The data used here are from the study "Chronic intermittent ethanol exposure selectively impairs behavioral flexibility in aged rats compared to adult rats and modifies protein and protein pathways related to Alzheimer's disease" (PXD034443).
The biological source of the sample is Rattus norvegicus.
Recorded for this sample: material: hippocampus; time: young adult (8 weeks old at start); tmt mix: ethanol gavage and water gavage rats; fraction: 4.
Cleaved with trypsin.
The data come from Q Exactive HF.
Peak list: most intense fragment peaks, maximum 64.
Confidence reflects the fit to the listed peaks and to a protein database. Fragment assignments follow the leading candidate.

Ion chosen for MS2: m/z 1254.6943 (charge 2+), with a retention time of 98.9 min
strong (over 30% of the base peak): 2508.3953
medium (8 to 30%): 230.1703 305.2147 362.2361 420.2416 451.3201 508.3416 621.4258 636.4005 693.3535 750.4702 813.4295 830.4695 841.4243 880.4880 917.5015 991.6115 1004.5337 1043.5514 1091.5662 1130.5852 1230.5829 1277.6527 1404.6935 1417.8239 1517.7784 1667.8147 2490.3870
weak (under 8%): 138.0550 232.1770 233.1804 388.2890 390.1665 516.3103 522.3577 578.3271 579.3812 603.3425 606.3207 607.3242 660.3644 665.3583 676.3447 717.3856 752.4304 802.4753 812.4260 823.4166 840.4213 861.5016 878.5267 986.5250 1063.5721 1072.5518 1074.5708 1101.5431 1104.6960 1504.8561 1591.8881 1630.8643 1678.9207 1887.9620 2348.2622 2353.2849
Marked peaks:
cleaved tag: 305.2147
b1: 362.2361
y1: 451.3201
y2: 508.3416
b3: 516.3103
b4: 603.3425
y3: 621.4258
b5: 660.3644
b6: 717.3856
y4: 750.4702
a7: 802.4753
b7: 830.4695
y5-NH3: 861.5016
y5: 878.5267
b8: 917.5015
b9-H2O: 986.5250
y6: 991.6115
b9: 1004.5337
a10: 1063.5721
b10: 1091.5662
y7: 1104.6960
b13: 1404.6935
y10: 1417.8239
y11: 1504.8561
b14: 1517.7784
y12: 1591.8881
b15: 1630.8643
y13: 1678.9207
b17: 1887.9620
precursor: 2508.3953
Ranking:
1. (+304.21)-GPGSGGLSSSPSEILQELGK(+304.21) (near certain, 99%)
Mods: a TMTpro tag on the N-terminus and a TMTpro tag on K20
Formula: C96[13C]14H184N24[15N]4O37
Calculated monoisotopic mass: 2507.3728 Da
Precursor mass error: +0.5 ppm
Bonds covered: 16 of 19
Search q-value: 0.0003
Protein: Glutaminase kidney isoform, mitochondrial (Gls, P13264)
Species: Rattus norvegicus
Precursor neutral mass: 2507.374 Da
Residues the ladder does not order: P2-G3, P11-E13